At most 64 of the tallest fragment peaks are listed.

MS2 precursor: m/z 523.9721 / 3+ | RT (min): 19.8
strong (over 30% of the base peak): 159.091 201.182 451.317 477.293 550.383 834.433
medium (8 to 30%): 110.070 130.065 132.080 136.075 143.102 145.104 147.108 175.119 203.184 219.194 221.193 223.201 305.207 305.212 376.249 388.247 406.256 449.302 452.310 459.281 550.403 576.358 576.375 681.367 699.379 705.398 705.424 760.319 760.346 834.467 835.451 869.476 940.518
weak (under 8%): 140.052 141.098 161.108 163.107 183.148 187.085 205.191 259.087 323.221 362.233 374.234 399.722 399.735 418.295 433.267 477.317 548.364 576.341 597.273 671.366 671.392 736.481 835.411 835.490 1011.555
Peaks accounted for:
159.091,imm(W)
305.212,intact tag
406.256,b1
449.302,a2
451.317,y1
459.281,b2-H2O
477.293,b2
548.364,a3
550.383,y2
576.358,b3
705.398,b4
736.481,y3
834.467,b5
Call: [+304.2054]-TAVEEWVK[+304.2054] - 99%
Mods: an iTRAQ 8-plex tag on the N-terminus and an iTRAQ 8-plex tag on K8
Mass error: -5.0 ppm
Matched intensity: 38%
Backbone bonds with an ion: 7 of 7

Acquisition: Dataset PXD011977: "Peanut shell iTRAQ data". The sample is from Arachis hypogaea. The sample: run type: fraction series; material: shell; extract: high-pH reversed-phase peptide fraction; itraq channels: mixed treatment conditions. The peptides result from digestion with trypsin. Data were collected on TripleTOF 5600.